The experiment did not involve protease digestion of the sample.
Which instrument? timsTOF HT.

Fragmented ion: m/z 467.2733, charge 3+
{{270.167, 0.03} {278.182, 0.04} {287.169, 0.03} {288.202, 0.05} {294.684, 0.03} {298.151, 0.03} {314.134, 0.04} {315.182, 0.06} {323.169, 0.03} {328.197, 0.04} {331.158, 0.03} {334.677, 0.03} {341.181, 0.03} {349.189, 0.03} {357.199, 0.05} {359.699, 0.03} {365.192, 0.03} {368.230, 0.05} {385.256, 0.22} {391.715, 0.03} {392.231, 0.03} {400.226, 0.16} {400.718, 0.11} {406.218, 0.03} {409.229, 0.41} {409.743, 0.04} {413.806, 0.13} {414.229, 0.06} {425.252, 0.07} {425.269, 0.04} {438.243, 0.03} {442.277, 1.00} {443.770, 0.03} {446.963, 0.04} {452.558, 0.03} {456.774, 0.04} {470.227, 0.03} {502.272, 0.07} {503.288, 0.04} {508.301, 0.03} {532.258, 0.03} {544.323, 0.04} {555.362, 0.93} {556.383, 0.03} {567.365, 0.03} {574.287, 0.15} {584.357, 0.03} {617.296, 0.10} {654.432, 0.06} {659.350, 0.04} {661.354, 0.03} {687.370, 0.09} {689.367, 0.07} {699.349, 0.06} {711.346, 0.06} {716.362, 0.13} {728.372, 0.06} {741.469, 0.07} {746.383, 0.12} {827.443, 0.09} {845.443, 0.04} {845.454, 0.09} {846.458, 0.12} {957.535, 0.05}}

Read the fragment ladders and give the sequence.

The 3+ precursor at m/z 467.2733 corresponds to a neutral mass of 1398.798 Da.

y fragments, read from the C-terminus, starting with one water and one proton (19.018):
y2 288.202: +269.184 = a gap consistent with L/I + R
y3 385.256: +97.054 = P
y4 442.277: +57.021 = G
y5 555.362: +113.085 = L/I
y6 654.432: +99.070 = V
y7 741.469: +87.037 = S
y9 957.535: +216.066 = a gap consistent with D + T, or E + S
The whole peptide (MH+) lies 442.27 above the last y ion, matching a gap of unknown composition

b series, read from the N-terminus, starting from a proton (1.007):
b2 315.182: +314.175 = a gap consistent with K + W
b4 544.323: +229.141 = a gap consistent with K + T
b5 659.350: +115.027 = D
b6 746.383: +87.033 = S
b7 845.454: +99.071 = V

Across the two ladders, b 315.182 to the complement of y 957.535: 128.10 = K
Across the two ladders, b 544.323 to the complement of y 957.535: 101.05 = T

Result: <314.175>KTDSVLGP<269.184>, incomplete where a mass is shown. L = Leu or Ile.

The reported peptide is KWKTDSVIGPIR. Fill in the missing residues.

314.175 = KW (calculated 314.174)
269.184 = IR (calculated 269.185)
Peptide mass: 1398.798 Da (calculated).

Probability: 99%
What each peak is: 278.182 [y(5)^2], 288.202 [y(2)], 298.151 [b(2)-17], 315.182 [b(2)], 368.230 [y(3)-17], 385.256 [y(3)], 425.252 [y(4)-17], 425.269 [b(3)-18], 442.277 [y(4)], 544.323 [b(4)], 555.362 [y(5)], 654.432 [y(6)], 659.350 [b(5)], 728.372 [b(6)-18], 741.469 [y(7)], 746.383 [b(6)], 827.443 [b(7)-18], 845.454 [b(7)], 957.535 [y(9)]